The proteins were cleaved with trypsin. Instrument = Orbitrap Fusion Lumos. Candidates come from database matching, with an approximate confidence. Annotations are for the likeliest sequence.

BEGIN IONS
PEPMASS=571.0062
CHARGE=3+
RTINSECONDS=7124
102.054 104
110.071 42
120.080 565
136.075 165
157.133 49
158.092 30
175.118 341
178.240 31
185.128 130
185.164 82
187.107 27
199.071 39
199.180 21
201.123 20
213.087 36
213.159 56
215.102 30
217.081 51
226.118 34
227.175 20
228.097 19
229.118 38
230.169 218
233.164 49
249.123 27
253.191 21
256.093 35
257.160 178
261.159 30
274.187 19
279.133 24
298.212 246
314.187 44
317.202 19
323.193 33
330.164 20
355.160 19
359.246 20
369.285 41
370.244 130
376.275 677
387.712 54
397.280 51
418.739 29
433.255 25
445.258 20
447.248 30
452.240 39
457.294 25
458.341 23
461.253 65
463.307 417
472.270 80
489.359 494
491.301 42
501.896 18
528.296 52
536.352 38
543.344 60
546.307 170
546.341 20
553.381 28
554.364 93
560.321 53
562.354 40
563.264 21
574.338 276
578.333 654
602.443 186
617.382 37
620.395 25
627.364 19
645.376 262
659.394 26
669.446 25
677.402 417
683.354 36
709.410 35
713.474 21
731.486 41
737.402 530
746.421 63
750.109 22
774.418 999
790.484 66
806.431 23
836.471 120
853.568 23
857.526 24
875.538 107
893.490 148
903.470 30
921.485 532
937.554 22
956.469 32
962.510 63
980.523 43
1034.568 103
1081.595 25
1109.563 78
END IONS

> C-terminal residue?
K (lysine).

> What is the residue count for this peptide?
The peptide is 12 residues long.

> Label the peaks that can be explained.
{"y1+": 376.275, "y2+": 489.359, "y3+": 602.443, "y4+": 731.486, "y6+": 875.538, "b3+": 461.253, "b4+": 574.338, "b5+": 737.402, "b6+": 836.471, "b7+": 893.490, "b8+": 980.523, "b9+": 1109.563, "y1-NH3+": 359.246, "y4-H2O+": 713.474, "y6-H2O+": 857.526, "b8-H2O+": 962.510, "a3+": 433.255, "a4+": 546.341, "a5+": 709.410, "internal SEL": 330.164, "E immonium": 102.054, "Y immonium": 136.075, "intact tag": 230.169}

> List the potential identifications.
(tmt)-GSSLYVGSELLK(tmt), 98%

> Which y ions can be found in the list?
y1, y2, y3, y4 and y6.

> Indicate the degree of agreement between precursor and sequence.
The calculated value is m/z 571.0063, and the resulting error is -0.1 ppm.

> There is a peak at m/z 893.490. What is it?
The peak at m/z 893.490 is b7+: the first 7 residues (GSSLYVG), charge 1+.